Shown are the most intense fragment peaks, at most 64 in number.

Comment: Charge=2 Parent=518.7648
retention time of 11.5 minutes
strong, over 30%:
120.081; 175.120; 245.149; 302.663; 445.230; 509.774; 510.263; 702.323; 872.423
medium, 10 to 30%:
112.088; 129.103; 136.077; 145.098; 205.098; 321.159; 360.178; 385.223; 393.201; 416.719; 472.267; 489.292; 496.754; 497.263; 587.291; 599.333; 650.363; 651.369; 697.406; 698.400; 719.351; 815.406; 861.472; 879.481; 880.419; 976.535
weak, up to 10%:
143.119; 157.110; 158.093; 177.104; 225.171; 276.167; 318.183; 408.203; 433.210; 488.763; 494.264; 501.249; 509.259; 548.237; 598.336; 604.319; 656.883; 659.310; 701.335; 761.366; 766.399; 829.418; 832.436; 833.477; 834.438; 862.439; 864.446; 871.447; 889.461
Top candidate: FGLDDGRTR [0.99]
PTMs: none
Chemical formula: C43H69N15O15
Calculated mass: 1035.5098 Da
Precursor error: +5.1 ppm
Bonds covered: 7 of 8
Observed mass: 1035.515 Da
Order taken from the database: G6-R7
Matched peaks: 112.088 immonium R-NH3; 120.081 immonium F; 157.110 y1-H2O; 158.093 y1-NH3; 175.120 y1; 177.104 a2; 205.098 b2; 245.149 y4++; 276.167 y2; 302.663 y5++; 318.183 b3; 360.178 y6++; 408.203 y7-NH3++; 416.719 y7++; 433.210 b4; 445.230 y8++; 472.267 y4-NH3; 489.292 y4; 548.237 b5; 587.291 y5-NH3; 604.319 y5; 701.335 y6-H2O; 702.323 y6-NH3; 719.351 y6; 761.366 b7; 815.406 y7-NH3; 832.436 y7; 871.447 y8-H2O; 872.423 y8-NH3; 889.461 y8
Likely co-fragmented peptide: RLDNVVYR (2+), giving 385.223 b3; 598.336 b5; 650.363 y5; 697.406 b6

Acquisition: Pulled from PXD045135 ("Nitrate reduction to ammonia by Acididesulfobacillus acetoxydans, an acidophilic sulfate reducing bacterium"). The sample analysed here came from Acididesulfobacillus acetoxydans. Experimental condition: strain: DSM 29876; material: cells; medium: anoxic basal medium with glycerol and yeast extract; time: mid-exponential phase; treatment: sulfate as electron acceptor (20 mM sulfate). The peptides result from digestion with trypsin. Instrument and fragmentation method: Orbitrap Exploris 480, HCD.